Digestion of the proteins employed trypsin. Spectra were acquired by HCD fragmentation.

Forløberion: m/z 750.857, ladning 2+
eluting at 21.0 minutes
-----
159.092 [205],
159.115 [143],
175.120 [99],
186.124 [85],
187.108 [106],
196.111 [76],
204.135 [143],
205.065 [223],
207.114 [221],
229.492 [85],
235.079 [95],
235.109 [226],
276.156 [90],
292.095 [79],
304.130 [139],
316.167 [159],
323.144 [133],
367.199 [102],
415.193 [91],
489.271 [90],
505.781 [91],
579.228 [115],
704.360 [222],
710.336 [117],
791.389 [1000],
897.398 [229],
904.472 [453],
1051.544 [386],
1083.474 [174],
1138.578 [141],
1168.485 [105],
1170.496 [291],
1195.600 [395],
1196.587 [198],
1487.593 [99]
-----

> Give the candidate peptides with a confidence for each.
#1 ASM(ox)GSFISSQNVEK 0.99

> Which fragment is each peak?
y7 791.389, y8 904.472, y11 1195.600, y9 1051.544, internal-SF 235.109, internal-M(ox)G 205.065, y6 704.360, internal-SF-28 207.114, y10 1138.578, b6-18 579.228, y4 489.271, y2 276.156, internal-SM(ox)G 292.095

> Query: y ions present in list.
y2, y4, y6, y7, y8, y9, y10 and y11.